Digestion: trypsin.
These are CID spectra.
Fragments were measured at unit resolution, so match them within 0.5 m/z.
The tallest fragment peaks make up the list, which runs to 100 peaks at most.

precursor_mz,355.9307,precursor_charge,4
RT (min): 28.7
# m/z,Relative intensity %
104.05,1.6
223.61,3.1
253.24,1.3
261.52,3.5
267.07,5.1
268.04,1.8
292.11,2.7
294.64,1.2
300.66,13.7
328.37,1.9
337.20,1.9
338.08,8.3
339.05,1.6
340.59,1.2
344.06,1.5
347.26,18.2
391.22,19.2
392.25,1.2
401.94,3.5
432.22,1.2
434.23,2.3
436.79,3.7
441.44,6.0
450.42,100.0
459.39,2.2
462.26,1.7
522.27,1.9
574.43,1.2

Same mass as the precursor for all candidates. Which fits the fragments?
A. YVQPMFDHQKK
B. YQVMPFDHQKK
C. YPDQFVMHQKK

Option B.

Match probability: 0.99
Assigned peaks: b2 292.11 | y7+++ 300.66 | b3 391.22 | b3 13C 392.25 | y6++ 401.94 | y7++ 450.42